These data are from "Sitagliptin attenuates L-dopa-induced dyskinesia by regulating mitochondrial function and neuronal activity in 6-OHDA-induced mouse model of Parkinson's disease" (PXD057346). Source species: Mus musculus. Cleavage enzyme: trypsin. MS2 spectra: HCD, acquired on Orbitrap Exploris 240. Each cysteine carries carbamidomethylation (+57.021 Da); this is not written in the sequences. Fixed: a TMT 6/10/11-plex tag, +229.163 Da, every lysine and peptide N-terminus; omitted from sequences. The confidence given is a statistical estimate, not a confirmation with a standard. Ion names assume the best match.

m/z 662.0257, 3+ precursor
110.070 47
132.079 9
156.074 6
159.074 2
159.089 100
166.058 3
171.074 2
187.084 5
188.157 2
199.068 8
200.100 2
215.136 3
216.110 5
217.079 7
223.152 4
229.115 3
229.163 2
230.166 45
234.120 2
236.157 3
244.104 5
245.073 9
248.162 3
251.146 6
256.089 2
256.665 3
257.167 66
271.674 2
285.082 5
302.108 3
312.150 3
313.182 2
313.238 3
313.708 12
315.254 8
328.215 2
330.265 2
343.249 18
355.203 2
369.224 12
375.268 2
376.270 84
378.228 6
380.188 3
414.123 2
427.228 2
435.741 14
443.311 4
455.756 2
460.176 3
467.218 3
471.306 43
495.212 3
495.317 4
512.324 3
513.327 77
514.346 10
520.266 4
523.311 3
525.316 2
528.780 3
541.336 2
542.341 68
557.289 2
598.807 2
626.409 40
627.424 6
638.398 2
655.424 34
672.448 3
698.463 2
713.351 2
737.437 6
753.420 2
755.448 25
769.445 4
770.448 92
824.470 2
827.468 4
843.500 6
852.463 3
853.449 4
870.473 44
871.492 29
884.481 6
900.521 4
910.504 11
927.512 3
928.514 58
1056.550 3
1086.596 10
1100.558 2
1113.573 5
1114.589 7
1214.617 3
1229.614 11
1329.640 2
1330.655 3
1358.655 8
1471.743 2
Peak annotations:
110.070 → imm(H)
159.074 → internal TG
159.089 → imm(W)
199.068 → internal DT-H2O
200.100 → internal QA
216.110 → internal GW-CO
217.079 → internal DT
223.152 → internal LH-CO
229.115 → internal LD
230.166 → intact tag
244.104 → internal GW
245.073 → internal N[Deamidated]E
251.146 → internal LH
257.167 → y(2)++
302.108 → internal WN[Deamidated]
313.182 → internal QAL
313.708 → y(3)++
315.254 → a(1)
343.249 → b(1)
369.224 → y(4)-H2O++
376.270 → y(1)
378.228 → y(4)++
380.188 → internal ELH
427.228 → y(5)-NH3++
435.741 → y(5)++
443.311 → a(2)
460.176 → internal DTGW
471.306 → b(2)
495.212 → internal N[Deamidated]ELH
495.317 → y(2)-H2O
513.327 → y(2)
514.346 → a(3)
520.266 → y(6)-NH3++
525.316 → b(3)-NH3
528.780 → y(6)++
542.341 → b(3)
557.289 → y(7)++
598.807 → y(8)-H2O++
626.409 → y(3)
627.424 → a(4)
638.398 → b(4)-NH3
655.424 → b(4)
713.351 → y(10)-NH3++
737.437 → y(4)-H2O
753.420 → b(5)-NH3
755.448 → y(4)
770.448 → b(5)
843.500 → a(6)
852.463 → y(5)-H2O
853.449 → y(5)-NH3
870.473 → y(5)
871.492 → b(6)
900.521 → a(7)
910.504 → b(7)-H2O
928.514 → b(7)
1056.550 → y(6)
1086.596 → a(8)
1113.573 → y(7)
1114.589 → b(8)
1214.617 → y(8)
1229.614 → b(9)
1329.640 → y(9)
1330.655 → a(10)
1358.655 → b(10)
1471.743 → b(11)
Suggested sequence: LQALDTGWN[Deamidated]ELHK
How sure: very high
Lower-ranked matches: nothing close
Modifications: deamidation on N9 | Elemental formula: C84[13C]8H144N20[15N]2O26 | Precursor mass error: -14.0 ppm | Intensity explained: 91% | Backbone bonds with an ion: 12 of 12 | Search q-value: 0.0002 | Taxon: Mus musculus